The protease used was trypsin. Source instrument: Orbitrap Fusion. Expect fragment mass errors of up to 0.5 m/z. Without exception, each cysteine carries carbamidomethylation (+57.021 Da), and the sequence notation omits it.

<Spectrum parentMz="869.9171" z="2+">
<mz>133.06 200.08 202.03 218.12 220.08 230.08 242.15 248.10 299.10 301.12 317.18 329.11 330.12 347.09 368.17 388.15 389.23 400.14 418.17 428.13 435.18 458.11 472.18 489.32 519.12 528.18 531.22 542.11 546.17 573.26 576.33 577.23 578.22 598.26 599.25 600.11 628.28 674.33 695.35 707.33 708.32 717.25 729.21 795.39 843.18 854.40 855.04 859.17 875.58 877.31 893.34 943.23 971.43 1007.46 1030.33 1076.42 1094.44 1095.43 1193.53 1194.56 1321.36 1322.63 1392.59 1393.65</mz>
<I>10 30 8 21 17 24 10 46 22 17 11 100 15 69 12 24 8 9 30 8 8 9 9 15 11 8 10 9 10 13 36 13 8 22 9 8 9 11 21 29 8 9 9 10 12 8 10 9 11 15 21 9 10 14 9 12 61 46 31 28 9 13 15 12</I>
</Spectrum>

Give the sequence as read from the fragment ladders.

The precursor m/z of 869.9171 at charge 2+ translates to a neutral mass of 1737.820 Da.

y-ion series, C-terminus onward, starting at 19.018 (water plus a proton):
y2 218.12: +199.10 = a mass that would fit A + K/Q
y3 317.18: +99.06 = V
y4 388.15: +70.97 = A
y5 489.32: +101.17 = T
y6 576.33: +87.01 = S
y7 707.33: +131.00 = M
y8 893.34: +186.01 = W
y9 1007.46: +114.12 = N
y10 1094.44: +86.98 = S
y11 1193.53: +99.09 = V
y13 1392.59: +199.06 = a mass that would fit A + K/Q
What remains between the final y ion and the whole peptide (MH+)? 346.24 = a mass that would fit C(+57.02) + W

b series, reading in from the N-terminus, initial value a proton (1.007):
b2 248.10: +247.09 = a mass that would fit C(+57.02) + S
b3 347.09: +98.99 = V
b4 418.17: +71.08 = A
b5 546.17: +128.00 = K/Q

These singly charged ions give only part of the sequence: [247.09 Da]VA(K/Q)VSNWMSTAV[199.10 Da].

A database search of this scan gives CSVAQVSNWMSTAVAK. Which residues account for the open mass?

C(cam)S accounts for the 247.09 gap (calc. 247.063).
AK accounts for the 199.10 gap (calc. 199.132).
Calculated mass 1737.818 Da; observed 1737.820 Da.

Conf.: very high, 99%
Marked peaks: 329.11 [b3-H2O] | 347.09 [b3] | 1094.44 [y10] | 248.10 [b2] | 1095.43 [y10 isotope] | 576.33 [y6] | 1193.53 [y11] | 200.08 [y2-H2O] | 418.17 [b4] | 707.33 [y7] | 1194.56 [y11 isotope] | 388.15 [y4] | 230.08 [b2-H2O] | 299.10 [y3-H2O] | 893.34 [y8] | 218.12 [y2] | 220.08 [a2] | 489.32 [y5] | 1392.59 [y13] | 1007.46 [y9] | 577.23 [y6 isotope] | 1393.65 [y13 isotope] | 317.18 [y3] | 133.06 [a1] | 546.17 [b5] | 400.14 [b4-H2O] | 628.28 [b6-NH3] | 528.18 [b5-H2O] | 708.32 [y7 isotope] | 389.23 [y4 isotope]